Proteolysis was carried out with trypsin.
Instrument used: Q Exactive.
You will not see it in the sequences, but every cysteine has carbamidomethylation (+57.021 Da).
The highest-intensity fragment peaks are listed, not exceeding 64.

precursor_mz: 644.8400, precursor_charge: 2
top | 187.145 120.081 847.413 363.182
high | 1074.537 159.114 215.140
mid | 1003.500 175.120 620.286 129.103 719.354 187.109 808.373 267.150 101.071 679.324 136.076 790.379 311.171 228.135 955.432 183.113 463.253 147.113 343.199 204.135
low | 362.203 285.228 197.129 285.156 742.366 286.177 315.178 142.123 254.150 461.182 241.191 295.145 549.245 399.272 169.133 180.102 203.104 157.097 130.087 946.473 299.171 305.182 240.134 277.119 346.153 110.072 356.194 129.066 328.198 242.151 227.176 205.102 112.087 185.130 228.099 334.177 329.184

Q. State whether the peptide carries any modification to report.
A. Modifications to report: none.

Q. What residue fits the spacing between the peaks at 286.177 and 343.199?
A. Here the gap is 57.022, a match for glycine (G) with its residue mass of 57.021.

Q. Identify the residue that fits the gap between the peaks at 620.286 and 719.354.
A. The observed gap, 99.068, agrees with the residue mass of valine (V), 99.068.

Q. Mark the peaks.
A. y1 +R = 175.120, y3 +GM = 363.182, y5 +AD = 549.245, y6 +A = 620.286, y7 +V = 719.354, y9 +GA = 847.413, y10 +V = 946.473, y11 +G = 1003.500, y12 +A = 1074.537, b2 +TI = 215.140, b3 +A = 286.177, b4 +G = 343.199, y3-NH3 = 346.153, y4-NH3 = 461.182, b2-H2O = 197.129, a2 = 187.145, internal-AG-CO = 101.071, internal-AG = 129.066, internal-GV-CO = 129.103, internal-GV = 157.097, internal-IA = 185.130, internal-AGV = 228.135, internal-IAG = 242.151, internal-AGVG = 285.156, internal-GAVA = 299.171, immonium R-NH3 = 112.087

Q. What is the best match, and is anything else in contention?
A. TIAGVGAVAADGMR
Est. probability: 0.99
Probably mixed in: SVFFESETGTGK (2+), giving y1 = 147.113, b2 = 187.109, y2 = 204.135, y3 = 305.182, b3 = 334.177, y4 = 362.203, y5 = 463.253, y7 = 679.324, y8 = 808.373